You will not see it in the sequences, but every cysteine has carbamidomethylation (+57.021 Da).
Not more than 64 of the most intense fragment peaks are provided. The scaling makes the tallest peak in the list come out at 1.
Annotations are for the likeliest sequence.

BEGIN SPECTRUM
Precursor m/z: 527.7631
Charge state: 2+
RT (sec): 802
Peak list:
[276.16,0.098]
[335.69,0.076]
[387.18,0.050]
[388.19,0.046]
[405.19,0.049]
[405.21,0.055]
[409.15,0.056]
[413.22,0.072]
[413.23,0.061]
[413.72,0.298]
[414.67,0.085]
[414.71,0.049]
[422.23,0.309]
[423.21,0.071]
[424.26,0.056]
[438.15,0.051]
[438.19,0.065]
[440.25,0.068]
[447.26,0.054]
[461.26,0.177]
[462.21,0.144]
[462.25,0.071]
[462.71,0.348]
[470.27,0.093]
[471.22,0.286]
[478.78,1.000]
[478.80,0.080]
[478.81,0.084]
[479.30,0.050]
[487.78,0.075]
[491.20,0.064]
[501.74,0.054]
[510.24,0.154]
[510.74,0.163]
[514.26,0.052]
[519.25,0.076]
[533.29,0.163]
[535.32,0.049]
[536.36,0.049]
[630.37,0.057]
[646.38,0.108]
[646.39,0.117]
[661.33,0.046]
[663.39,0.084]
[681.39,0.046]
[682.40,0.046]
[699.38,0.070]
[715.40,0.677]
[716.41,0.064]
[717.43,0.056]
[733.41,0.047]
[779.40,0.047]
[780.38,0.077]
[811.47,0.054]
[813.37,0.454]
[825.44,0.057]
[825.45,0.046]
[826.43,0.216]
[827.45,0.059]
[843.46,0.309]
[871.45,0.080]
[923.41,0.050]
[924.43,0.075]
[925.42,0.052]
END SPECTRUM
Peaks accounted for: y2 = 276.16, y3 = 405.19, y4 = 533.29, y5 = 646.38, y6 = 813.37, y7^2 = 471.22, b3 = 409.15, y6-98 = 715.40, y7-98 = 843.46, y7-18 = 923.41, y7-98^2 = 422.23, y7-18^2 = 462.21, y7-17^2 = 462.71, b4-98 = 424.26, b6-98 = 681.39, prec-98^2 = 478.78, prec-17^2 = 519.25
Best candidate: IQS(+79.97)IKEEK
Probability: 95%
Other candidates: none
Calculated mass: 1053.5107 Da
Precursor error: +0.9 ppm
Cleavages seen: 6 of 7
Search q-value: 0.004
Observed mass: 1053.512 Da
Stretches of unproven order: E7-K8

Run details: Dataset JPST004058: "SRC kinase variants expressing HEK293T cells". In terms of species, the sample is from Homo sapiens. Conditions of this sample: strain: HEK293T; material: cell lysate; extract: TiO2 phosphopeptide enrichment; genotype: GFP only (control). For digestion, trypsin was used.